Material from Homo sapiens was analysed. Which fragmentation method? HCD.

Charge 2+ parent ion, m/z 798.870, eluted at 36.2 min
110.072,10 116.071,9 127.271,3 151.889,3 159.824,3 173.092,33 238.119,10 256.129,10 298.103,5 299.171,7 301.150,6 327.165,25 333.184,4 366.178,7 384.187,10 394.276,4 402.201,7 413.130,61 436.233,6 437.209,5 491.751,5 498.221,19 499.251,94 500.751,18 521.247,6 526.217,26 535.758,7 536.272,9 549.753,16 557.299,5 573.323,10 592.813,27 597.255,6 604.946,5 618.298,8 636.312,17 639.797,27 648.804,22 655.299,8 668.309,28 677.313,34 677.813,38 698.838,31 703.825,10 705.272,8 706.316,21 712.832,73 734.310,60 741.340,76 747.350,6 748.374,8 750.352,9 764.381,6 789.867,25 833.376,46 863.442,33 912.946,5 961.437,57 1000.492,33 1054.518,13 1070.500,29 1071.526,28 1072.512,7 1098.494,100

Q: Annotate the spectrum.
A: 110.072 = imm(H), 116.071 = y1, 173.092 = y2, 238.119 = int(PTG-H2O), 256.129 = int(PTG), 298.103 = b3, 301.150 = y4, 327.165 = int(PTGA), 384.187 = y5-H2O, 402.201 = y5, 413.130 = b4, 436.233 = int(AHVQ), 491.751 = y10-H2O(2+), 498.221 = a5, 499.251 = y6, 500.751 = y10(2+), 526.217 = b5, 536.272 = y11(2+), 549.753 = b10(2+), 592.813 = y12(2+), 597.255 = b6, 618.298 = y7-H2O, 636.312 = y7, 639.797 = b12-H2O(2+), 648.804 = b12(2+), 668.309 = b13-H2O(2+), 677.313 = b13(2+), 677.813 = b13(2+)+i, 703.825 = b14-H2O(2+), 706.316 = a7, 712.832 = b14(2+), 734.310 = b7, 741.340 = b15(2+), 747.350 = y8-NH3, 764.381 = y8, 789.867 = prec-H2O(2+), 833.376 = b8, 863.442 = y9, 961.437 = b9, 1000.492 = y10, 1054.518 = y11-NH3, 1070.500 = a10, 1071.526 = y11, 1098.494 = b10

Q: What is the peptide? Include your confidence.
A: (pyro)-QGEDLAHVQHPTGAGP
Probability correct: 0.90

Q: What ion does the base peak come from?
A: The identity of the m/z 1098.494 peak is b10: the first 10 residues (QGEDLAHVQH), charge 1+.

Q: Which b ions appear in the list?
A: b3, b4, b5, b6, b7, b8, b9, b10, b12, b13, b14 and b15.

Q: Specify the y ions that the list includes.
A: y1, y2, y4, y5, y6, y7, y8, y9, y10, y11 and y12.

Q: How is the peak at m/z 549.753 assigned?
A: You are looking at b10(2+) at m/z 549.753, which corresponds to the first 10 residues (QGEDLAHVQH), charge 2+.